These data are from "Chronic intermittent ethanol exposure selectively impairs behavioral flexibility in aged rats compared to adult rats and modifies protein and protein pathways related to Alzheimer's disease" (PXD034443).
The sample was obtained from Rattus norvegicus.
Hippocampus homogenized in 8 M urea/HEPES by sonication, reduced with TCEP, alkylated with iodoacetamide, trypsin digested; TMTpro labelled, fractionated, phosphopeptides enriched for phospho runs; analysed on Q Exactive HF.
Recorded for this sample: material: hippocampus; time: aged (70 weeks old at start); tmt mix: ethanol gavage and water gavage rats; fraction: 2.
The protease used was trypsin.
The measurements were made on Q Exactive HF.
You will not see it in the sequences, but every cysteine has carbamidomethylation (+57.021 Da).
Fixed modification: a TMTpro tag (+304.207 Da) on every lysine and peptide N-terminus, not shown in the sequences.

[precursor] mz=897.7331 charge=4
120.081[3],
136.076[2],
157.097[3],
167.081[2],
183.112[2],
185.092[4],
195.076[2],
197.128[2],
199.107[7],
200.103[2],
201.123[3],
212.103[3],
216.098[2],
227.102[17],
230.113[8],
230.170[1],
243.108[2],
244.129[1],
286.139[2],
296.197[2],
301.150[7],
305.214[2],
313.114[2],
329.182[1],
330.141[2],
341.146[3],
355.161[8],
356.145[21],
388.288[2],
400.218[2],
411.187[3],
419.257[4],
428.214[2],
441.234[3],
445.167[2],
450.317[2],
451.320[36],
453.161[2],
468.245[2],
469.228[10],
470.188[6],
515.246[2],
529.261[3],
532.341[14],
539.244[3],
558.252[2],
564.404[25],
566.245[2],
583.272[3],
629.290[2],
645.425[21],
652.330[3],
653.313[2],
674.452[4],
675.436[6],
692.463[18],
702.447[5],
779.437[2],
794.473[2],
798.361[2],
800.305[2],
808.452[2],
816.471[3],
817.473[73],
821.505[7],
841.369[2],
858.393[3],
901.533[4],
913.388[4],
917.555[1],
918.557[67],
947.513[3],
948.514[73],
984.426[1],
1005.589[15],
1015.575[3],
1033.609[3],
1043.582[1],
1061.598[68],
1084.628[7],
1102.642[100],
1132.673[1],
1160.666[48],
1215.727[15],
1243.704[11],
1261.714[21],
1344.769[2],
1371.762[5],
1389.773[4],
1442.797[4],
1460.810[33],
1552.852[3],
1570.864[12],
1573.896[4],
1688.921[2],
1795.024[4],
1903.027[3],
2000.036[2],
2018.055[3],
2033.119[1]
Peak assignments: y1 +K 451.32; y2 +L 564.40; y3 +Q 692.46; y4 +E 821.51; y5 +P 918.56; y6 +S 1005.59; y7 +P 1102.64; y8 +L 1215.73; y9 +E 1344.77; y11 +PE 1570.86; b1 +N 419.26; b2 +I 532.34; b3 +L 645.43; b4 +G 702.45; b5 +D 817.47; b6 +M 948.51; b7 +L 1061.60; b8 +V 1160.67; b9 +T 1261.71; b10 +Q 1389.77; b11 +A 1460.81; b12 +L 1573.90; b13 +D 1688.92; b16 +SQN 2018.06; y3-H2O 674.45; y3-NH3 675.44; y5-NH3 901.53; y7-H2O 1084.63; y11-H2O 1552.85; b7-H2O 1043.58; b9-H2O 1243.70; b10-H2O 1371.76; b11-H2O 1442.80; b16-H2O 2000.04; a7 1033.61; a8 1132.67; internal PS-CO 157.10; internal PS-H2O 167.08; internal VT-H2O 183.11; internal PS 185.09; internal PE-CO 199.11; internal QA 200.10; internal VT 201.12; internal NP 212.10; internal SQ 216.10; internal PE 227.10; internal TQ 230.11; internal QN 243.11; internal LGD 286.14; internal TQA 301.15; internal VTQ 329.18; internal SQN 330.14; internal NPE 341.15; internal PEQ 355.16; internal PEE 356.15; internal VTQA 400.22; internal PSPE 411.19; internal QALD 428.21; internal DSQN 445.17; internal PEQL 468.25; internal PEEL 469.23; internal NPEE 470.19; internal PSPEQ 539.24; internal PSPEQL 652.33; internal PEELPS 653.31; intact tag 305.21
Rank 1: NILGDMLVTQALDSQNPEELPSPEQLK
Match confidence: 99%
Mods: only the fixed ones; Precursor mass error: -0.5 ppm; Taxon: Rattus norvegicus; Measured neutral mass: 3586.903 Da; Order taken from the database: S14-N16, P17-E18